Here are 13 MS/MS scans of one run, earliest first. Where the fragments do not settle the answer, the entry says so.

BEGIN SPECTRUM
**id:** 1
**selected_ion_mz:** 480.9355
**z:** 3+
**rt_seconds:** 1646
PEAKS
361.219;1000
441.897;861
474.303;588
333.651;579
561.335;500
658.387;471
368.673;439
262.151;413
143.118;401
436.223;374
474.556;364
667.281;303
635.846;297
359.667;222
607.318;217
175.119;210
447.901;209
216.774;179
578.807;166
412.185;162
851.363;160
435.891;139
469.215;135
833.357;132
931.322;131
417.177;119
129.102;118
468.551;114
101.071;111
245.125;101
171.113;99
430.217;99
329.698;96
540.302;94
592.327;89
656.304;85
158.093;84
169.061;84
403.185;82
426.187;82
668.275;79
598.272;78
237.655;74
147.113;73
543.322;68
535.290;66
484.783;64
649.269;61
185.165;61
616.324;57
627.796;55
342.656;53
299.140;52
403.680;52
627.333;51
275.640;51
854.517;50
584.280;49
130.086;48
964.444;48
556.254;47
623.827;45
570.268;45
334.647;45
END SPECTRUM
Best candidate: GLSSQNGQLRGPVK
Conf.: 75%
Alternatives: none
Annotation: y1 (147.113) | y8 (854.517) | y9²⁺ (484.783) | y11²⁺ (592.327) | y12²⁺ (635.846) | b2 (171.113) | y1-H2O (129.102) | y1-NH3 (130.086) | y10-NH3²⁺ (540.302) | y12-NH3²⁺ (627.333) | a2 (143.118) | Q immonium (101.071)

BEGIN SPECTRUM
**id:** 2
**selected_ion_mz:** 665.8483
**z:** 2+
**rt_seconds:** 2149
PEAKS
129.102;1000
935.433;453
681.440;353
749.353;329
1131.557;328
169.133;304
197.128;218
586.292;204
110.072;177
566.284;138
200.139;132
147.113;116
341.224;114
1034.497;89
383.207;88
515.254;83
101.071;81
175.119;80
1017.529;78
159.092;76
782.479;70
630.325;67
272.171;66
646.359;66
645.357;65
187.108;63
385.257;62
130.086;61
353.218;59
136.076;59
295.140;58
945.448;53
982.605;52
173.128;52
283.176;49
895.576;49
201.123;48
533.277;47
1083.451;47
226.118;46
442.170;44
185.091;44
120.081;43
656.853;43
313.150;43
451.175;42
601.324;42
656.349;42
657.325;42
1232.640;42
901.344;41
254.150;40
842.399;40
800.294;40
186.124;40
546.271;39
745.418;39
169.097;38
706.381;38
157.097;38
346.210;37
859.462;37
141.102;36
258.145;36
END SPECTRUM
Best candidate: AKPVWYAGRDPA
Conf.: 99%
Alternatives: none
PTMs: none | Formula: C62H91N17O16 | Calculated mass: 1329.6830 Da | Precursor mass error: -0.7 ppm | Bonds covered: 8 of 11 | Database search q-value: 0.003
Annotation: y2 (187.108) | y5 (515.254) | y6 (586.292) | y7 (749.353) | y8 (935.433) | y9 (1034.497) | y10 (1131.557) | y10²⁺ (566.284) | y11²⁺ (630.325) | b2 (200.139) | y2-H2O (169.097) | prec-H2O²⁺ (656.853) | prec-NH3²⁺ (657.325) | PVW internal (383.207) | PVWY internal (546.271) | Y immonium (136.076) | W immonium (159.092)

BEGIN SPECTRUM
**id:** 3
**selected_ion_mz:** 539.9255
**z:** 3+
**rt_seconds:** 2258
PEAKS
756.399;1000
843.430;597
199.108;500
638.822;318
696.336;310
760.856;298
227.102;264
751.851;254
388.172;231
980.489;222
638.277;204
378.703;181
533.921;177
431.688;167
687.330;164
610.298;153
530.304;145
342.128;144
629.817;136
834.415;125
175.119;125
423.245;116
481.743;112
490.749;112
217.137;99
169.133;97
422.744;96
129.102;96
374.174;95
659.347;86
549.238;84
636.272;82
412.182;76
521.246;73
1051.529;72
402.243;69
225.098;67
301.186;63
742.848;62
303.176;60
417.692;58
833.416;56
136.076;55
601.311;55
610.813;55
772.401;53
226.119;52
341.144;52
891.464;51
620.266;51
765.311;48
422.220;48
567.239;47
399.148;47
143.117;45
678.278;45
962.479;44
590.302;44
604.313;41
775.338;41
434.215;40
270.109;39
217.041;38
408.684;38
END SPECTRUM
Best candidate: PEDGPAAHSPEQVQR
Conf.: 99%
Alternatives: none
PTMs: none | Formula: C67H104N22O25 | Calculated mass: 1616.7543 Da | Precursor mass error: +0.2 ppm | Bonds covered: 13 of 14 | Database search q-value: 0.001
Annotation: y1 (175.119) | y2 (303.176) | y3 (402.243) | y4 (530.304) | y5 (659.347) | y6 (756.399) | y6²⁺ (378.703) | y7 (843.430) | y7²⁺ (422.220) | y8 (980.489) | y8²⁺ (490.749) | y9 (1051.529) | y12²⁺ (638.822) | y13²⁺ (696.336) | y14²⁺ (760.856) | b2 (227.102) | b3 (342.128) | b4 (399.148) | b6 (567.239) | b7 (638.277) | b8 (775.338) | b8²⁺ (388.172) | b9²⁺ (431.688) | y8-H2O (962.479) | y8-H2O²⁺ (481.743) | y11-H2O²⁺ (601.311) | y12-H2O²⁺ (629.817) | y13-H2O²⁺ (687.330) | y14-H2O²⁺ (751.851) | b7-H2O (620.266) | a2 (199.108) | prec-H2O³⁺ (533.921) | HS internal (225.098) | GPA internal (226.119) | DGP internal (270.109) | DGPA internal (341.144)

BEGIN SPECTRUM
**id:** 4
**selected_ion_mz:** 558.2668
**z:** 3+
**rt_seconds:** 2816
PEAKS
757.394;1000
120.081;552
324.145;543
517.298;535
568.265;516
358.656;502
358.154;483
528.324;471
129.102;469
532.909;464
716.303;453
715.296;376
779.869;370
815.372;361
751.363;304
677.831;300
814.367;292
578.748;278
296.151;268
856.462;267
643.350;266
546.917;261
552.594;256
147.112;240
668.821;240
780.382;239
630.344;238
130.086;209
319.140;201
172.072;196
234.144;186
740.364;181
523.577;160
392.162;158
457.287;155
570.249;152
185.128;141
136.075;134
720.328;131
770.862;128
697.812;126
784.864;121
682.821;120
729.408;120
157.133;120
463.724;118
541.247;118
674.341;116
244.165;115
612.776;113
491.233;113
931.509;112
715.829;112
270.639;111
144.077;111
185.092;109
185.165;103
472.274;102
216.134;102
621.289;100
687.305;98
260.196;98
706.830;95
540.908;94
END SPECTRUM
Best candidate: NGFIQSLKDDPSVSK with a calcium ion in place of two protons (+37.947 Da); the site is not settled
Conf.: 90%
Alternatives: none
Annotation: y1 (147.112) | y2 (234.144) | y5 (517.298) | y11²⁺ (621.289) | y12²⁺ (677.831) | y13²⁺ (751.363) | y14²⁺ (779.869) | b2 (172.072) | b3 (319.140) | b10²⁺ (578.748) | b13²⁺ (720.328) | y1-H2O (129.102) | y1-NH3 (130.086) | y2-H2O (216.134) | y11-NH3²⁺ (612.776) | y12-H2O²⁺ (668.821) | y14-H2O²⁺ (770.862) | a2 (144.077) | prec-NH3³⁺ (552.594) | F immonium (120.081)

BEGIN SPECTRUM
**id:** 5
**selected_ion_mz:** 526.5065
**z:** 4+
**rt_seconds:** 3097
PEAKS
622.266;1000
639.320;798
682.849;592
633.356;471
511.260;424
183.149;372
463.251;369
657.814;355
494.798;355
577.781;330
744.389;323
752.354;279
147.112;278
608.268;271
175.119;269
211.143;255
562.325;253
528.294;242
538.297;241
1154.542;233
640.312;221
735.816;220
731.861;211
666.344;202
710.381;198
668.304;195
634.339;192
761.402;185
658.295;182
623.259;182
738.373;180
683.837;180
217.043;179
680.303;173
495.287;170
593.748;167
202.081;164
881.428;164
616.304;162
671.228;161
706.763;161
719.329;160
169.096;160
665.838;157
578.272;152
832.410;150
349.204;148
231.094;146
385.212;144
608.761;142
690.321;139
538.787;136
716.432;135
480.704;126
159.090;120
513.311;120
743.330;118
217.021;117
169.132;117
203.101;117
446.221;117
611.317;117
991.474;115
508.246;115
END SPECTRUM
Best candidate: NSSPAVPAPTPEGVQAVNTTK with a calcium ion in place of two protons (+37.947 Da) (unlocalised)
Conf.: 40%
Alternatives: none
Annotation: y1 (147.112) | y3 (349.204) | y4 (463.251) | y5 (562.325) | y6 (633.356) | y7 (761.402) | y13²⁺ (690.321) | b2 (202.081) | y4-NH3 (446.221) | y7-NH3 (744.389)

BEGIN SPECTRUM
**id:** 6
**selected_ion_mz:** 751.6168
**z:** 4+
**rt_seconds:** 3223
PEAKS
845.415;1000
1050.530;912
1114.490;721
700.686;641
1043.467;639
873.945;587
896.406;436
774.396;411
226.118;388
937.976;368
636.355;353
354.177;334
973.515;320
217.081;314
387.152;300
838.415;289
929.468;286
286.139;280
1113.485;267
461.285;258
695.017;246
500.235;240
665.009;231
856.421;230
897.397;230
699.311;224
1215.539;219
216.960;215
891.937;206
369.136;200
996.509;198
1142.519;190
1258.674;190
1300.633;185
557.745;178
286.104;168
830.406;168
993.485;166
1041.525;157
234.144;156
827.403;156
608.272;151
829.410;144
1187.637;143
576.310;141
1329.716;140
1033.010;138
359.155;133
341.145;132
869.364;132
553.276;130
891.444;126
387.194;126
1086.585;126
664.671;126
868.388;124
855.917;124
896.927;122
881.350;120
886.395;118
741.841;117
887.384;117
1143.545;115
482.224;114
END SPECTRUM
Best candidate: N[Deamidated]TSTINNGTPQQAQSMAATIKPGDDWKK
Conf.: 80%
Alternatives: NTSTINN[Deamidated]GTPQQAQSMAATIKPGDDWKK 10%
These differ only in where the modification sits.
Annotation (first sequence): y3 (461.285) | y4 (576.310) | y7 (845.415) | y8 (973.515) | y9 (1086.585) | y10 (1187.637) | y11 (1258.674) | y12 (1329.716) | y14²⁺ (774.396) | y15²⁺ (838.415) | y16²⁺ (873.945) | y17²⁺ (937.976) | y19²⁺ (1050.530) | y19³⁺ (700.686) | y23³⁺ (829.410) | b2 (217.081) | y7-H2O (827.403) | y17-NH3²⁺ (929.468) | y18-NH3²⁺ (993.485) | y19-H2O²⁺ (1041.525) | b3-H2O (286.104) | b4-H2O (387.152) | b5-H2O (500.235) | b9-H2O (886.395) | b9-NH3 (887.384) | PQ internal (226.118) | PQQ internal (354.177) | PGDDWK internal (699.311)

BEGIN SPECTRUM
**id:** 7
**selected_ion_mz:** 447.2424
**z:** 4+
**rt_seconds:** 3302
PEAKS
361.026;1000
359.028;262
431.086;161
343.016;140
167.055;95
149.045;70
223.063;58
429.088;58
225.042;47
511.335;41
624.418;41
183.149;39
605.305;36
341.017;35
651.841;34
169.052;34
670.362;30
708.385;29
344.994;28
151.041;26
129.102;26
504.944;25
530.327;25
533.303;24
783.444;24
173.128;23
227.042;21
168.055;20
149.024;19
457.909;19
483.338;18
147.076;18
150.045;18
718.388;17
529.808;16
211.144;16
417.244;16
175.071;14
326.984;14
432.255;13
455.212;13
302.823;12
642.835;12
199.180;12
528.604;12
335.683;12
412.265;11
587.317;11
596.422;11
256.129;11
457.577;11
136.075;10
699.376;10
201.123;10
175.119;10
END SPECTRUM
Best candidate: SSVPLEDFKIHTGLSR
Conf.: 90%
Alternatives: none
PTMs: none | Formula: C79H128N22O25 | Calculated mass: 1784.9421 Da | Precursor mass error: -0.9 ppm | Bonds covered: 11 of 15 | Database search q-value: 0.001
Annotation: y1 (175.119) | y4 (432.255) | y5 (533.303) | y6 (670.362) | y6²⁺ (335.683) | y7 (783.444) | y9²⁺ (529.808) | y10²⁺ (587.317) | y11²⁺ (651.841) | y12²⁺ (708.385) | y13³⁺ (504.944) | b2 (175.071) | y11-H2O²⁺ (642.835) | y12-H2O²⁺ (699.376) | b3-H2O (256.129) | a2 (147.076)

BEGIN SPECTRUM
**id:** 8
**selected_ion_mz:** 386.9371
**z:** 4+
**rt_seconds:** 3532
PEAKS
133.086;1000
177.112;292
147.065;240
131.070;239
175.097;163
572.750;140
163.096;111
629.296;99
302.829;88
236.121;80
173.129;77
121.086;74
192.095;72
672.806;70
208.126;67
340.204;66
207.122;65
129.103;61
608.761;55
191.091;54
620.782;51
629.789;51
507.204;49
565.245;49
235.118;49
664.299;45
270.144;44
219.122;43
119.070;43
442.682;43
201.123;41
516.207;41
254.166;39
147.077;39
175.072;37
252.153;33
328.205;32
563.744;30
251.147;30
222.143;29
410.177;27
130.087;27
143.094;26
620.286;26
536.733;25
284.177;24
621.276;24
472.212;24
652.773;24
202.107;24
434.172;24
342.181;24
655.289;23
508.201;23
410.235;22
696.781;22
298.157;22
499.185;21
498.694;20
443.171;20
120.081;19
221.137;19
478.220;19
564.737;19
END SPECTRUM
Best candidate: ISSLLEEQFQQGK with a calcium ion in place of two protons (+37.947 Da) (unlocalised)
Conf.: 30%
Alternatives: none
Annotation: y8²⁺ (516.207) | y9²⁺ (572.750) | y10²⁺ (629.296) | y11²⁺ (672.806) | b2 (201.123) | y1-H2O (129.103) | y1-NH3 (130.087) | y8-H2O²⁺ (507.204) | y9-H2O²⁺ (563.744) | y10-H2O²⁺ (620.286) | y10-NH3²⁺ (620.782) | y11-NH3²⁺ (664.299) | b3-H2O (270.144) | a2 (173.129) | F immonium (120.081)

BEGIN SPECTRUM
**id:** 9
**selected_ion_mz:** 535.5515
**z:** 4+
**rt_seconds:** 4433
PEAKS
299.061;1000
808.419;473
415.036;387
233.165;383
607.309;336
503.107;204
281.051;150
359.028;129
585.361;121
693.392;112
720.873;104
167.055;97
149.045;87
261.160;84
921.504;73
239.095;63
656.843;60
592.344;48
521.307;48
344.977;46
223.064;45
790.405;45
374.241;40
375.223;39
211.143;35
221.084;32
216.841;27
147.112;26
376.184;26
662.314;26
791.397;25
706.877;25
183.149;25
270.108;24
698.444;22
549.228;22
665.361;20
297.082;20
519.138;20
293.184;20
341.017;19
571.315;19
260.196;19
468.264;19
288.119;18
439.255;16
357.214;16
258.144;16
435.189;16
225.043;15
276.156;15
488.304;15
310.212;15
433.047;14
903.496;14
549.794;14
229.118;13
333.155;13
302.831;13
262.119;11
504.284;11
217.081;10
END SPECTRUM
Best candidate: RSRFQFLYDVQLPIVEK isolated at M+1
Conf.: 99%
Alternatives: none
PTMs: none | Formula: C100H156N26O26 | Calculated mass: 2137.1684 Da | Bonds covered: 10 of 16 | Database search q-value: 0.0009
Annotation: y1 (147.112) | y2 (276.156) | y3 (375.223) | y4 (488.304) | y5 (585.361) | y5²⁺ (293.184) | y6 (698.444) | b7²⁺ (468.264) | b8²⁺ (549.794) | b9²⁺ (607.309) | b10²⁺ (656.843) | b11²⁺ (720.873) | y2-H2O (258.144) | y3-H2O (357.214)

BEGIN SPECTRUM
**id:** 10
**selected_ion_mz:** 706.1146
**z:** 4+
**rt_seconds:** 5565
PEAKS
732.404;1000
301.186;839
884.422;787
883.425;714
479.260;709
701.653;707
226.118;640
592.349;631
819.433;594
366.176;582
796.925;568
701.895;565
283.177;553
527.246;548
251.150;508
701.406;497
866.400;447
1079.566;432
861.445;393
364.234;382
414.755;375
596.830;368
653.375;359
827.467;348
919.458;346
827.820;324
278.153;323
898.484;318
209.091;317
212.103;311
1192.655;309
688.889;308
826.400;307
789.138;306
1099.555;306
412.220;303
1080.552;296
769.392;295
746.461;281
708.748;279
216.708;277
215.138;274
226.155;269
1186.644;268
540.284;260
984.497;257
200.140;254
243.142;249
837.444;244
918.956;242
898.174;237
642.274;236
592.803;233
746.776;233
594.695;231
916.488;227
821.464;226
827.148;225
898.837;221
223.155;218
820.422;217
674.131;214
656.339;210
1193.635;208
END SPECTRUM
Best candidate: DLHIISTGFDEESAILGAGREFALMK isolated at M+1
Conf.: 99%
Alternatives: none
PTMs: none | Formula: C125H198N32O40S | Calculated mass: 2819.4164 Da | Bonds covered: 13 of 25 | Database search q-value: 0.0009
Annotation: y2 (278.153) | y10 (1079.566) | y10²⁺ (540.284) | y11 (1192.655) | y11²⁺ (596.830) | y12²⁺ (653.375) | y13²⁺ (688.889) | y14²⁺ (732.404) | y15²⁺ (796.925) | y16²⁺ (861.445) | y17²⁺ (918.956) | b3 (366.176) | b4 (479.260) | b5 (592.349) | b8 (837.444) | b10 (1099.555) | b8-H2O (819.433) | LHI internal (364.234) | y17²⁺ isotope (919.458)

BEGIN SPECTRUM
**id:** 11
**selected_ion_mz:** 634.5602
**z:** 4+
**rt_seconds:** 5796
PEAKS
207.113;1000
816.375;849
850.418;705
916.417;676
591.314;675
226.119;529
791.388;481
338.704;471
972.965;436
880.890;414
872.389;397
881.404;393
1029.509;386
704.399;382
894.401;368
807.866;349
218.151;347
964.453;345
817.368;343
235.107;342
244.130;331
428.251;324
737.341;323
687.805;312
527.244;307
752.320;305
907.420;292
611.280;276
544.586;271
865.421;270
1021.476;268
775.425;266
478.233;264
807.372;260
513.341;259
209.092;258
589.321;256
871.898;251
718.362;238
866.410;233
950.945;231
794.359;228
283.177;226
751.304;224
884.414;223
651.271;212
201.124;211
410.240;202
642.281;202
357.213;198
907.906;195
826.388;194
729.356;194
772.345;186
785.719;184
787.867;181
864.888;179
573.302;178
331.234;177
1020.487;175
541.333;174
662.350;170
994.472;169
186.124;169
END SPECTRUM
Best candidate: YADKLIAEGTVTLQEFEEEIAK plus a calcium ion in place of two protons (+37.947 Da), site not determined
Conf.: 90%
Alternatives: none
Annotation: y2 (218.151) | y3 (331.234) | y5 (589.321) | y6 (718.362) | y7 (865.421) | y11²⁺ (687.805) | y12²⁺ (737.341) | y13²⁺ (787.867) | y14²⁺ (816.375) | y15²⁺ (880.890) | y16²⁺ (916.417) | y17²⁺ (972.965) | y18²⁺ (1029.509) | y19³⁺ (729.356) | y21³⁺ (791.388) | b2 (235.107) | b4 (478.233) | b5 (591.314) | b6 (704.399) | b7 (775.425) | y2-NH3 (201.124) | y14-H2O²⁺ (807.372) | y14-NH3²⁺ (807.866) | y15-H2O²⁺ (871.898) | y15-NH3²⁺ (872.389) | y16-H2O²⁺ (907.420) | y16-NH3²⁺ (907.906) | y17-NH3²⁺ (964.453) | y18-H2O²⁺ (1020.487) | b5-H2O (573.302) | a2 (207.113) | DK internal (244.130) | DKL internal (357.213) | ADKL internal (428.251)

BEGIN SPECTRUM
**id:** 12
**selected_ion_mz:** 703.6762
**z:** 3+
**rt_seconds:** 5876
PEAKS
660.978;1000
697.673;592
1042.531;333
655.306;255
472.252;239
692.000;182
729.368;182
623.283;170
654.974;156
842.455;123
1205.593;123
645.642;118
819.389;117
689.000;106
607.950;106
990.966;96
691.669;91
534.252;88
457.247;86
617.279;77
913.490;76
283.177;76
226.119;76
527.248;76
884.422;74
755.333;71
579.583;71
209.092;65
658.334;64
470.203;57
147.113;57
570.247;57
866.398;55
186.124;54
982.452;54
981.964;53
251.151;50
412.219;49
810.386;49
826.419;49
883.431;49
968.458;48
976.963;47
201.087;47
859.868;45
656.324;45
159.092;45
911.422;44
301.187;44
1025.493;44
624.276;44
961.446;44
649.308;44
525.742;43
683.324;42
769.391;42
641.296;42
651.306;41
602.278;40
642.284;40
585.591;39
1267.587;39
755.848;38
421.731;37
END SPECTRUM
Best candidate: none found

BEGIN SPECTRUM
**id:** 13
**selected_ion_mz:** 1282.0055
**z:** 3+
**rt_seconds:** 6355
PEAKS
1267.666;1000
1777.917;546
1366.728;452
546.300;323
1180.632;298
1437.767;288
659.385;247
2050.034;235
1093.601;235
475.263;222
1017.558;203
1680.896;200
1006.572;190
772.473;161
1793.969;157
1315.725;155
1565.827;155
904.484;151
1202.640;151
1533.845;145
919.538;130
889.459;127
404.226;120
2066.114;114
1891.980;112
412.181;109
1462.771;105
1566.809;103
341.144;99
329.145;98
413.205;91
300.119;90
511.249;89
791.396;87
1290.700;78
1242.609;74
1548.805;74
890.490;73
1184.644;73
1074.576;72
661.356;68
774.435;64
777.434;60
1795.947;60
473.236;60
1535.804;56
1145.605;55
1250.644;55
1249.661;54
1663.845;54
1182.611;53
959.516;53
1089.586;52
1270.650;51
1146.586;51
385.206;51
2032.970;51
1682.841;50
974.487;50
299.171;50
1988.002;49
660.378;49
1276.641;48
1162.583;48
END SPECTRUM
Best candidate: DKPTYSVLLGQLFAFIGTNPDQAVSSSSFLLAAQTR isolated at M+1
Conf.: 99%
Alternatives: none
PTMs: none | Formula: C174H272N44O54 | Calculated mass: 3841.9891 Da | Bonds covered: 25 of 35 | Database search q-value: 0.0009
Annotation: y3 (404.226) | y4 (475.263) | y5 (546.300) | y6 (659.385) | y7 (772.473) | y8 (919.538) | y9 (1006.572) | y10 (1093.601) | y11 (1180.632) | y12 (1267.666) | y13 (1366.728) | y14 (1437.767) | y15 (1565.827) | y17 (1777.917) | y17²⁺ (889.459) | y18 (1891.980) | y20 (2050.034) | b7 (791.396) | b8 (904.484) | b9 (1017.558) | b10 (1074.576) | b11 (1202.640) | b12 (1315.725) | b13 (1462.771) | b14 (1533.845) | b15 (1680.896) | b16 (1793.969) | b19 (2066.114) | y12-H2O (1249.661) | y12-NH3 (1250.644) | y15-NH3 (1548.805) | y20-NH3 (2032.970) | y22-H2O²⁺ (1146.586) | y23-NH3²⁺ (1182.611) | b11-H2O (1184.644) | b15-NH3 (1663.845) | LGQ internal (299.171) | PDQ internal (341.144) | PDQA internal (412.181) | PDQAV internal (511.249) | PTYSVL internal (661.356)

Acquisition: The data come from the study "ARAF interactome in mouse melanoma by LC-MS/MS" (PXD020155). Taxon: Mus musculus. The study asks which proteins bind ARAF in NRAS-mutated mouse melanoma cells. Endogenous ARAF was immunoprecipitated from ARAF-only cells (BRAF and CRAF double knockout, 5 replicates) and from control cells with shRNA knockdown of ARAF (4 replicates). The immune complexes were compared by label-free quantitative LC-MS/MS. Sample details: strain: NRAS-mutated mouse melanoma cells; material: cultured melanoma cells; medium: HAM F-12 with 10% fetal bovine serum; extract: anti-ARAF immunoprecipitation, on-bead tryptic digest. Cleaved with trypsin. Fragmentation by HCD; spectra measured on Q Exactive HF-X.